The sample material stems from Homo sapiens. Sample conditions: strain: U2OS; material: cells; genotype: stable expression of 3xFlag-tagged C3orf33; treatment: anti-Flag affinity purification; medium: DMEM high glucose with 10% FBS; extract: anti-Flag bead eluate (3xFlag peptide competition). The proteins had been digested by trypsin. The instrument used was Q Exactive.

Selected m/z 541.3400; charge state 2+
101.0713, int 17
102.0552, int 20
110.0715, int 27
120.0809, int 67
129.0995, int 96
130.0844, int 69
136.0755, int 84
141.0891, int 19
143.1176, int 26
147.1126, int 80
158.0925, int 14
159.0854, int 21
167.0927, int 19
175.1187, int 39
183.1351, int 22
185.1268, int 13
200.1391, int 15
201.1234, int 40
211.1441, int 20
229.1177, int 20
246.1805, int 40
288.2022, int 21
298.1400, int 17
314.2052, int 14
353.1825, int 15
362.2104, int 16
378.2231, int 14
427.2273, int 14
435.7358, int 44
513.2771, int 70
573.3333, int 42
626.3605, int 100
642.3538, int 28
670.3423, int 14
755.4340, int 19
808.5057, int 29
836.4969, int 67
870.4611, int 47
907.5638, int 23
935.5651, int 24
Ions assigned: 147.1126 = y1 +K, 246.1805 = y2 +V, 513.2771 = b4, 626.3605 = b5 +I, 362.2104 = b6^2 +P, 836.4969 = b7 +L, 935.5651 = b8 +V, 130.0844 = y1-NH3, 808.5057 = a7, 907.5638 = a8
Matches: {"[+57.0215]-RALDIPLVK": 0.45, "RALD[+57.0215]IPLVK": 0.15, "something unlisted": 0.40}
The site of the modification is ambiguous.
Precursor neutral mass: 1080.665 Da